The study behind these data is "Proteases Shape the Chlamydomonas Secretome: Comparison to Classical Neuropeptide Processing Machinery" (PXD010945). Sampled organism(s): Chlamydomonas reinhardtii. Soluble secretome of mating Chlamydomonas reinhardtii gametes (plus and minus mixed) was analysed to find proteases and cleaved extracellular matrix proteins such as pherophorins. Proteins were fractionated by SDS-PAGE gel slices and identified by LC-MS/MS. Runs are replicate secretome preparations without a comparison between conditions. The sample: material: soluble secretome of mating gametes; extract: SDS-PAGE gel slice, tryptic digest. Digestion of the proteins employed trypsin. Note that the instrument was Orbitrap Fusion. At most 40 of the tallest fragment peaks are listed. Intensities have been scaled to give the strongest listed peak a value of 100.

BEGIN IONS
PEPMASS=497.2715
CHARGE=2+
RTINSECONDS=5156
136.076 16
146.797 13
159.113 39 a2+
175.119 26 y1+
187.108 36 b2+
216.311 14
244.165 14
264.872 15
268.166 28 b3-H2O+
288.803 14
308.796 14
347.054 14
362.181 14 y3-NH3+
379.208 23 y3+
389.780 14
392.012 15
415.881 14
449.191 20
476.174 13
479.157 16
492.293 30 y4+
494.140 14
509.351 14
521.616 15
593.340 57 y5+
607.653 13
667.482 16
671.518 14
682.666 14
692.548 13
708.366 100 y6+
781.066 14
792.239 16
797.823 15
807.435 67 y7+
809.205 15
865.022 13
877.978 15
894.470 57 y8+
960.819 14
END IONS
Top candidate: VSVDTLFGR [confident]
Modified residues: none
Chemical formula: C44H72N12O14
Mass error: -0.7 ppm
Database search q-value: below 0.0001
Protein match: Flagellar associated protein (CHLRE_17g740700v5, A8JE79)
Protein positions: 84-92
Observed mass: 992.528 Da
Order not fixed by the main ion series: F7-G8